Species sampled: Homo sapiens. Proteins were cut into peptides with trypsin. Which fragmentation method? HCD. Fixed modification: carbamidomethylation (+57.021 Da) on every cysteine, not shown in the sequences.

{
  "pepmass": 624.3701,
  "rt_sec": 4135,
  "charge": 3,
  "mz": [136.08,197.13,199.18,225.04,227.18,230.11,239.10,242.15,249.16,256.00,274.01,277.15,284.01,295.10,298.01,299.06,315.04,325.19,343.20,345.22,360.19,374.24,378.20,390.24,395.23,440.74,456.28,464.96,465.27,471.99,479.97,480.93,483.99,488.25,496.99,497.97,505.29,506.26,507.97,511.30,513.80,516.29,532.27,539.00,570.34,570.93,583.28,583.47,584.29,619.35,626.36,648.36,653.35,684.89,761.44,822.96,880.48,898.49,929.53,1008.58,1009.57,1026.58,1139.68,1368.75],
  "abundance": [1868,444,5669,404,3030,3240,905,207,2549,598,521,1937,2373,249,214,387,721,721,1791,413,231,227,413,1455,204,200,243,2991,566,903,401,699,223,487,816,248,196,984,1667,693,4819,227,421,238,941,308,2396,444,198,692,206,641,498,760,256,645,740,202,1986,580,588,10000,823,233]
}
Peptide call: IIYITQLPPALHHNLK (confident)
Mods: none | Molecular formula: C89H143N23O21 | Precursor error: +3.0 ppm | Protein: Serine/threonine-protein kinase Nek10 (NEK10, Q6ZWH5) | Position in protein: 1042-1057 | Neutral mass: 1870.088 Da | Stretches of unproven order: T5-Q6, P9-A10, N14-K16
Fragment matches:
136.08	imm Y
199.18	a2
227.18	b2
230.11	internal TQ
242.15	internal QL
249.16	internal IY-CO
277.15	internal IY
325.19	internal ITQ-H2O
343.20	internal ITQ
360.19	internal YIT-H2O
374.24	y3
378.20	internal YIT
390.24	b3
456.28	internal ITQL
465.27	y8++
506.26	internal YITQ
511.30	y4
513.80	y9++
516.29	internal PPALH
570.34	y10++
648.36	y5
653.35	internal PPALHH
684.89	y12++
761.44	y6
822.96	y14++
929.53	y8
1026.58	y9